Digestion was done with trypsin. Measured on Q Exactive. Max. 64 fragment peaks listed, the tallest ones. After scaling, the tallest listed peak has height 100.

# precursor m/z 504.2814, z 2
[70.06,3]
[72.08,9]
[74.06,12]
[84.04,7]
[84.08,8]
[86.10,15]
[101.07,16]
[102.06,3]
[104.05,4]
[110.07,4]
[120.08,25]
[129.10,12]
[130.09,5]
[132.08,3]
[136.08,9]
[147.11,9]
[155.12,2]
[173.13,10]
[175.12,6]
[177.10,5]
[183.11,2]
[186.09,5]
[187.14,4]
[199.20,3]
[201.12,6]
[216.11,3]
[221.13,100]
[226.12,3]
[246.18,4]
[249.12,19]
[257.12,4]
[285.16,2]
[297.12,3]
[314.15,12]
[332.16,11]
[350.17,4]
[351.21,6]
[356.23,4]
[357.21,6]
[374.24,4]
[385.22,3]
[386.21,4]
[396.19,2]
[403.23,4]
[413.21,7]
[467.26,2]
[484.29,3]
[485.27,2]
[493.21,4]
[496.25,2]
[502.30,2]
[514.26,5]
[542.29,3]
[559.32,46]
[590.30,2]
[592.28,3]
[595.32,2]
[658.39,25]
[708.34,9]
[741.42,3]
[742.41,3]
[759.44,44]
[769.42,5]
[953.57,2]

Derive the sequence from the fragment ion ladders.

Precursor m/z 504.2814 at 2+ works out to 1006.548 Da neutral mass.

y series, read from the C-terminus, beginning at water plus a proton (19.018):
y1 147.11: +128.09 = K
y2 246.18: +99.07 = V
y3 374.24: +128.06 = Q
y4 502.30: +128.06 = Q
y5 559.32: +57.02 = G
y6 658.39: +99.07 = V
y7 759.44: +101.05 = T
Difference between MH+ and the last y ion: 248.12 = a gap that may be F + T (this step gives no order)

b series | from N-terminus | start H+ (1.007):
b2 249.12: +248.11 = a gap that may be F + T (this step gives no order)
b3 350.17: +101.05 = T

Partial sequence: {248.11}TVGQQVK.

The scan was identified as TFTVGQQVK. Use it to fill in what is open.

The gap of 248.11 is TF, calculated 248.116.
Whole peptide: calculated 1006.545 Da, measured 1006.548.

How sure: very strong, 99%
Annotated peaks: 72.08 Imm-V | 74.06 a1+ | 84.04 Imm-Q-NH3 | 84.08 Imm-K-NH3 | 101.07 Imm-Q | 120.08 Imm-F | 129.10 y1-H2O+ | 130.09 y1-NH3+ | 147.11 y1+ | 173.13 TV-CO internal | 183.11 TV-H2O internal | 186.09 GQ internal | 201.12 TV internal | 221.13 a2+ | 246.18 y2+ | 249.12 b2+ | 257.12 QQ internal | 285.16 VGQ internal | 314.15 GQQ internal | 332.16 b3-H2O+ | 350.17 b3+ | 356.23 y3-H2O+ | 357.21 y3-NH3+ | 374.24 y3+ | 386.21 TVGQ internal | 413.21 VGQQ internal | 484.29 y4-H2O+ | 485.27 y4-NH3+ | 502.30 y4+ | 542.29 y5-NH3+ | 559.32 y5+ | 658.39 y6+ | 741.42 y7-H2O+ | 742.41 y7-NH3+ | 759.44 y7+